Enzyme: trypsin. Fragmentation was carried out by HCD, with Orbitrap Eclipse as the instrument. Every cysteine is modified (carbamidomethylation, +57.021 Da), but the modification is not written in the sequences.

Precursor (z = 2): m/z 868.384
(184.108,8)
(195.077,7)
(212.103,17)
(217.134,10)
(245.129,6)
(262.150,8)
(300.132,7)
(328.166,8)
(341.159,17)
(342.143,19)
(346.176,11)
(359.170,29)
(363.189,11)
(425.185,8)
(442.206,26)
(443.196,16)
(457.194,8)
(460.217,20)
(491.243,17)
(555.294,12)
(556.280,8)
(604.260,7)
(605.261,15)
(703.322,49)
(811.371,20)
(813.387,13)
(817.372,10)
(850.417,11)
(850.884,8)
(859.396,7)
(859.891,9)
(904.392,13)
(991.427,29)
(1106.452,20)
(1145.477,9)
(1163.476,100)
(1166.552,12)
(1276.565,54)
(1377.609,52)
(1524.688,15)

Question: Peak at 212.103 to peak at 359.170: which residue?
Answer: The gap amounts to 147.067; the matching residue is phenylalanine (F) at residue mass 147.068.

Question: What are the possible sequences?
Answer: NPFTLGDSSNPDQSEK 99%

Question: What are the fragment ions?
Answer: y3 363.189 | y4 491.243 | y6 703.322 | y7 817.372 | y8 904.392 | y9 991.427 | y10 1106.452 | y11 1163.476 | y12 1276.565 | y13 1377.609 | y14 1524.688 | y15++ 811.371 | b2 212.103 | b3 359.170 | b4 460.217 | y11-H2O 1145.477 | b2-NH3 195.077 | b3-H2O 341.159 | b3-NH3 342.143 | b4-H2O 442.206 | b4-NH3 443.196 | b5-H2O 555.294 | b5-NH3 556.280 | a2 184.108 | precursor-H2O++ 859.396 | internal PF-CO 217.134 | internal PF 245.129 | internal PFT-H2O 328.166 | internal PFT 346.176 | precursor-H2O++ M+1 859.891